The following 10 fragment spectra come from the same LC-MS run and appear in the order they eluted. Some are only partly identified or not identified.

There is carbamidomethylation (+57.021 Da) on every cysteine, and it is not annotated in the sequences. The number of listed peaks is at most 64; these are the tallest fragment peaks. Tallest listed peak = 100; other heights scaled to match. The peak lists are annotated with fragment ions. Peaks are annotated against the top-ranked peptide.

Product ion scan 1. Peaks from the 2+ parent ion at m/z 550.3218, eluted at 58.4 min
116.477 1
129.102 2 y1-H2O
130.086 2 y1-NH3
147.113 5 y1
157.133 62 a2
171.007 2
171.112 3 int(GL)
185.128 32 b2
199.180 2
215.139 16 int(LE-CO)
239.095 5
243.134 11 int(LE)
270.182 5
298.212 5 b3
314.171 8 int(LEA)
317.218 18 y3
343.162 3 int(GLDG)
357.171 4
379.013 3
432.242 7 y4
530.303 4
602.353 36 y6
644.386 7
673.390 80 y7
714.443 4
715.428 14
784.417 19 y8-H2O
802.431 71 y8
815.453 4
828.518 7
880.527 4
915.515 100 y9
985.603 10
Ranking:
- AILEAGLDGIK: 0.99
Modifications: none
Molecular formula: C49H86N12O16
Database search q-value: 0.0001

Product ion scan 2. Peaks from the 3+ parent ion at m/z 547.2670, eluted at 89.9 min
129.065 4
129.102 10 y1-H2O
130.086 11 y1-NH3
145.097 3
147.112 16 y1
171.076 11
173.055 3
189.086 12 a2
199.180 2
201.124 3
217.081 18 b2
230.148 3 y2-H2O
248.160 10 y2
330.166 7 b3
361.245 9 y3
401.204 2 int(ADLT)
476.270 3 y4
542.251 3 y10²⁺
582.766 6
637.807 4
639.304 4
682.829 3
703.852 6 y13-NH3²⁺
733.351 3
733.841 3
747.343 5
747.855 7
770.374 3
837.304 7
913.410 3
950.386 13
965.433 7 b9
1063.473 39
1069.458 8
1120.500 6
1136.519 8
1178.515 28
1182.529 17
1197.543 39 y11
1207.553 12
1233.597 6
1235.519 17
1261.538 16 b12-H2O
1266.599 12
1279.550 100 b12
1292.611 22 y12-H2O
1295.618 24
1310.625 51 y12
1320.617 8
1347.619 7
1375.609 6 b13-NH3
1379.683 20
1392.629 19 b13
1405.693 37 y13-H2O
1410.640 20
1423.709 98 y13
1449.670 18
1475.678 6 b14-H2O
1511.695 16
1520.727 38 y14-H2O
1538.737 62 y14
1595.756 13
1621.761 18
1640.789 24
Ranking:
- TDLINAVAEQADLTK with a calcium ion in place of two protons (+37.947 Da); the site is not settled: 0.90
From protein: DNA-binding protein HU (hup, Q99U17)

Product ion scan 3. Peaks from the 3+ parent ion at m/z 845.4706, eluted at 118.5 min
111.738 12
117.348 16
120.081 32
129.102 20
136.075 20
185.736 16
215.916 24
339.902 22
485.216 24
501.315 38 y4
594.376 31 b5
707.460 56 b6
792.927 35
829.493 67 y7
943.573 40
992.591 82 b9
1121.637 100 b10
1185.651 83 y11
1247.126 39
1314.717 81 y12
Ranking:
- NRPILIVADEVEGDALTNIVLNR: 0.90
Modifications: none
Molecular formula: C110H188N32O36
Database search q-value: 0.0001

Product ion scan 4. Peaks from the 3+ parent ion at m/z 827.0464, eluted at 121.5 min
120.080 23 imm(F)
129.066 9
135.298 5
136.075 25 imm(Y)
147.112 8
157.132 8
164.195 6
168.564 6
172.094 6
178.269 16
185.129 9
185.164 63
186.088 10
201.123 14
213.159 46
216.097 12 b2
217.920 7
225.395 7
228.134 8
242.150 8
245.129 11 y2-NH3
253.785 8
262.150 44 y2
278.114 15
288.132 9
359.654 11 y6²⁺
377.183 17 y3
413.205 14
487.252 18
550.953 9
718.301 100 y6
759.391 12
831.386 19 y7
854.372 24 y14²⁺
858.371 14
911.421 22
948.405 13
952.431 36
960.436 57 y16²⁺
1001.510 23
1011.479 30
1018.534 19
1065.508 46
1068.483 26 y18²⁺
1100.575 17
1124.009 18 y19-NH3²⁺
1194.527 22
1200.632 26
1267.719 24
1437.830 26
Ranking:
- TNQDTVLSIYQSFELPEDDSR with a sodium ion in place of a proton (+21.982 Da); the site is not settled: 0.40
- anything else: 0.60

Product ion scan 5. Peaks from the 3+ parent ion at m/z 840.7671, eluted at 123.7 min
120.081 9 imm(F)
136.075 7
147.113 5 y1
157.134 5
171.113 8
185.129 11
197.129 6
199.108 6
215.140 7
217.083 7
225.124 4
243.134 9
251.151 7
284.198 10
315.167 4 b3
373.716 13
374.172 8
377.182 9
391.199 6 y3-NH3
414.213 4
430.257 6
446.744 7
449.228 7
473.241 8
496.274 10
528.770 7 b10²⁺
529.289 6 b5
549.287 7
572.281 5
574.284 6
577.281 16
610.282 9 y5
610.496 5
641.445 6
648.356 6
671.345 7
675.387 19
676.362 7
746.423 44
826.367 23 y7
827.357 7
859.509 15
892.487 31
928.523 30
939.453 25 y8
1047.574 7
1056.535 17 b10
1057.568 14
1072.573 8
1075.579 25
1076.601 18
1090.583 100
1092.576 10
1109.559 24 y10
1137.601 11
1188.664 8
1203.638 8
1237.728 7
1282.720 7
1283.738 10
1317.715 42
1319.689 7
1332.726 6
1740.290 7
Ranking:
- SGK[Acetyl]TLNIDNAIEIGLLTDSDNFK: 0.40
- anything else: 0.60

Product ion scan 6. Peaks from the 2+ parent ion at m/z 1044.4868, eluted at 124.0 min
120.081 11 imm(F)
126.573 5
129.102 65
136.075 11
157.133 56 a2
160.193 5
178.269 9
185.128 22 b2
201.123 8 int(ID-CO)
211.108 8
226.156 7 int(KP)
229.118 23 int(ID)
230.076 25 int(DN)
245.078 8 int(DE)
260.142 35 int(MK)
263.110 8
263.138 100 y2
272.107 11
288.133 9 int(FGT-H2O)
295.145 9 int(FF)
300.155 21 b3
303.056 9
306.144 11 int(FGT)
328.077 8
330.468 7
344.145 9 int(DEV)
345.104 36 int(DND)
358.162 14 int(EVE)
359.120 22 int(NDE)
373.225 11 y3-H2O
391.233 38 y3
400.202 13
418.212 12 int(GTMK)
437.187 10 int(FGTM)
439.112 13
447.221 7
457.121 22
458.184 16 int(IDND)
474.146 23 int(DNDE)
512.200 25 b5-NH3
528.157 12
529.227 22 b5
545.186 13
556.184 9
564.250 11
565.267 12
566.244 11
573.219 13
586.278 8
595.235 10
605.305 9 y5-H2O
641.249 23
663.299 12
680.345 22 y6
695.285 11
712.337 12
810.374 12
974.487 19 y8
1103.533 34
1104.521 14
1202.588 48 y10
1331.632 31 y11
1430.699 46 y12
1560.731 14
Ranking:
- AIDNDEVEVEFFGTMKPF: 0.99
Modifications: none
Molecular formula: C95H138N20O31S
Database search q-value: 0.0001

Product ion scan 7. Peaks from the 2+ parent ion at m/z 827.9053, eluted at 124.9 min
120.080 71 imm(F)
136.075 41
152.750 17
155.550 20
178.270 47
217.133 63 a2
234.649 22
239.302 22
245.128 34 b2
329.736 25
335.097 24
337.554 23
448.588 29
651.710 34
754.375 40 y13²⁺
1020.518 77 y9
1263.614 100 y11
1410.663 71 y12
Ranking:
- FPFGWGELW[Dioxidation]GIASR: 0.35
- anything else: 0.65

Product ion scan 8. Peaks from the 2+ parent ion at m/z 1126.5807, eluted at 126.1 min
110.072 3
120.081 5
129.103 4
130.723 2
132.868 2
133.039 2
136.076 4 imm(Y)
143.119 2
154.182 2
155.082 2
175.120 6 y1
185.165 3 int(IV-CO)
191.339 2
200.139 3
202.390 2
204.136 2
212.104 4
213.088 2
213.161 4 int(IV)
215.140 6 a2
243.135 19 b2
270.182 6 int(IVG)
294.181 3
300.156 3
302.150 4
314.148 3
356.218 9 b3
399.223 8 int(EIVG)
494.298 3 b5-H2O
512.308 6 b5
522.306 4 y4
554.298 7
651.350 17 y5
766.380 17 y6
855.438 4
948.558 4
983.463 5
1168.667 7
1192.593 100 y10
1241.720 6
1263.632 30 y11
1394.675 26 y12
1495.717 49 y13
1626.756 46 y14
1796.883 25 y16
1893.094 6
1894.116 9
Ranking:
- IEIVGLMTMAPLTDDEAYIR via the M+1 peak: 0.90
Modifications: none
Molecular formula: C99H163N23O32S2
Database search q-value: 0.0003

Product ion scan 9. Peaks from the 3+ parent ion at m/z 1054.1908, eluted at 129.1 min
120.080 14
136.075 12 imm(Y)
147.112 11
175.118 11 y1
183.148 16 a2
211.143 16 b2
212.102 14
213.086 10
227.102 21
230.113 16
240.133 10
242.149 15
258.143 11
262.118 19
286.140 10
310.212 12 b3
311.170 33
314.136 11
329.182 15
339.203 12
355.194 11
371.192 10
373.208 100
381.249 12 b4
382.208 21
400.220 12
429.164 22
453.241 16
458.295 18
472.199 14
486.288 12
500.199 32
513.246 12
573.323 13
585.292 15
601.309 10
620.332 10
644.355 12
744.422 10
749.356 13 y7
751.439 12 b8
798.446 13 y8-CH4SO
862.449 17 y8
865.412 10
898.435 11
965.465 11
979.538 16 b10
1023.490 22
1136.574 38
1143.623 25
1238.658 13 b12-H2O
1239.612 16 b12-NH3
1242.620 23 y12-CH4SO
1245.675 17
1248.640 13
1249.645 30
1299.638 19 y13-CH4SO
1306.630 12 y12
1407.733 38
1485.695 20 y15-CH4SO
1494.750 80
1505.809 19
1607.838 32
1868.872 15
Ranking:
- PIVAVGDVVEYNEILADGPSMELGEM[Oxidation]ALGR: 0.90
Modifications: oxidation on M26
Molecular formula: C137H222N34O47S2
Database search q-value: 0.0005
From protein: DNA-directed RNA polymerase subunit beta (rpoB, Q932F8)

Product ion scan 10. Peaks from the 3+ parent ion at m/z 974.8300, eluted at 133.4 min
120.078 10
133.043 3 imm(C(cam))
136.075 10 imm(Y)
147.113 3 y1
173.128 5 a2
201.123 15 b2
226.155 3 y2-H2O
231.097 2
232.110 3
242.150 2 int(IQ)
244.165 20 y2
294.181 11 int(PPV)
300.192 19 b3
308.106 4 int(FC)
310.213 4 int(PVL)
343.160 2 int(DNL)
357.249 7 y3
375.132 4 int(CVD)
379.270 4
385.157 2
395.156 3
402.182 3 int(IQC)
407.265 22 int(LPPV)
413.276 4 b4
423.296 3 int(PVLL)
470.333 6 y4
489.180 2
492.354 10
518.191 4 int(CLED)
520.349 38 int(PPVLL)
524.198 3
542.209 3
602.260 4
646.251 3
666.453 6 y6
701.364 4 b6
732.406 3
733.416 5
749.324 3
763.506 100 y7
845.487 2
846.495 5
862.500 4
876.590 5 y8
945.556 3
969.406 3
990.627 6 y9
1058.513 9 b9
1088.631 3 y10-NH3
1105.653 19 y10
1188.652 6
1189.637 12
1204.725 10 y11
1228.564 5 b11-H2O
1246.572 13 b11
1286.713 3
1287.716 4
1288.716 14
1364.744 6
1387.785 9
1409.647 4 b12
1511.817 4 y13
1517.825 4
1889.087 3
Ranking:
- SLVIQCLEDMGYFCVDNLPPVLLPK via the M+2 peak: 0.99
Modifications: only the fixed ones
Molecular formula: C132H210N30O38S3
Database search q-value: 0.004
From protein: Nucleotide-binding protein SAV0765 (SAV0765, P67108)

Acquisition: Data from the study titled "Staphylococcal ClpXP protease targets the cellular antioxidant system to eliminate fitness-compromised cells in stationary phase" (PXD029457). Species of origin: Staphylococcus aureus. Peptides were produced with trypsin as the protease. Data acquired on Orbitrap Fusion Lumos.